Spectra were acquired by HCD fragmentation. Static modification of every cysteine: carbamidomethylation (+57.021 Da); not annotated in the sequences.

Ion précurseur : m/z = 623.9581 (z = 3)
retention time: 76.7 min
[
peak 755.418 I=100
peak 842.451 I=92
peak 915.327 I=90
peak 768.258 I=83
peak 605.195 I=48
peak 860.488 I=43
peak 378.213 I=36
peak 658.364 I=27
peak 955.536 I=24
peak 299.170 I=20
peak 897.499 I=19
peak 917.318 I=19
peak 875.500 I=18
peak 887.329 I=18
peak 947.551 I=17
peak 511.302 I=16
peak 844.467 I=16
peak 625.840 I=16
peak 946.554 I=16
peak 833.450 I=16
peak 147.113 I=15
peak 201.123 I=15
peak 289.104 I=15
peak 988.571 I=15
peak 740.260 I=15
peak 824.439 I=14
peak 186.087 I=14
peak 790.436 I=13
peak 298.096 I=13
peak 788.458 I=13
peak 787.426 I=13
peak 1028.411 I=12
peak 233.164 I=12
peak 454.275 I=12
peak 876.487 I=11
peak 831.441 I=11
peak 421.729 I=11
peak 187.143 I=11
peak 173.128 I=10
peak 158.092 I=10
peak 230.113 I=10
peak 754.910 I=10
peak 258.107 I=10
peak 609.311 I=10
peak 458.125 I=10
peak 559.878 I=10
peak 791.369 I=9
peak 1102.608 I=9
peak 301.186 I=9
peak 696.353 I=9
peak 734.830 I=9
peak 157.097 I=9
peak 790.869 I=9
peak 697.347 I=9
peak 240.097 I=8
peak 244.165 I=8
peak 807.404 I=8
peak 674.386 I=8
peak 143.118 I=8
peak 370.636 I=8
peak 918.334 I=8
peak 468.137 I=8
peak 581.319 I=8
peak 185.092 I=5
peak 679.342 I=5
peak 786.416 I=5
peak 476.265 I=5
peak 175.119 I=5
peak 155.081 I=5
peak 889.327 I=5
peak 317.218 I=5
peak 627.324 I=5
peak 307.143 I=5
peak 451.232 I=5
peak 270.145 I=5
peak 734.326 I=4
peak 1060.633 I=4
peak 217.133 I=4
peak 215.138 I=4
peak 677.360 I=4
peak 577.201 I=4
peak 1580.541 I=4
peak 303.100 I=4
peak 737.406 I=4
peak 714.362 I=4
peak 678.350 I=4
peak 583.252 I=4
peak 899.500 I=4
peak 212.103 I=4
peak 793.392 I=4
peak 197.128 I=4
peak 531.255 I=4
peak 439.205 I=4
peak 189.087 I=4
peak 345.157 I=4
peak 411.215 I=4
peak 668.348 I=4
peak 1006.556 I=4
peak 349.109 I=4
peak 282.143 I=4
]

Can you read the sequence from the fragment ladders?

The precursor ion (m/z 623.9581, charge 3+) has a neutral mass of 1868.852 Da.

Here is the y series, read from the C-terminus and starting from water plus a proton (19.018):
y1 147.113: +128.095 = K
y3 317.218: +170.105 = a gap that fits A + V, or G + L/I (order open)
y4 454.275: +137.057 = H
y5 511.302: +57.027 = G
y6 658.364: +147.062 = F
y7 755.418: +97.054 = P
y8 842.451: +87.033 = S
y9 955.536: +113.085 = L/I
y10 1102.608: +147.072 = F
Last y ion to whole peptide (MH+): 767.25 = residues left unassigned

b series (read from the N-terminus; start 1.007, a proton):
b2 298.096: +297.089 = a gap that fits C(+57.02) + H (order open)
b3 458.125: +160.029 = C(+57.02)
b4 605.195: +147.070 = F
b5 768.258: +163.063 = Y
b6 915.327: +147.069 = F
b7 1028.411: +113.084 = L/I

Partial sequence: [297.089]CFYFLSPFGH[170.105]K. Any L could be I.

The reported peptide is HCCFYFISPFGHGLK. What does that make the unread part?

297.089 = HC[Carbamidomethyl] (calculated 297.090)
170.105 = GL (calculated 170.106)
Total: 1868.849 Da calculated, 1868.852 Da from the precursor.

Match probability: 99%
Identified fragments: 147.113 y1, 157.097 SP-28 internal, 173.128 IS-28 internal, 185.092 SP internal, 201.123 IS internal, 298.096 b2, 303.100 b4^2, 317.218 y3, 378.213 y7^2, 421.729 y8^2, 439.205 PFGH internal, 454.275 y4, 458.125 b3, 468.137 CCF internal, 511.302 y5, 577.201 a4, 605.195 b4, 609.311 PFGHGL internal, 658.364 y6, 740.260 a5, 755.418 y7, 768.258 b5, 824.439 y8-18, 842.451 y8, 887.329 a6, 915.327 b6, 955.536 y9, 1028.411 b7, 1102.608 y10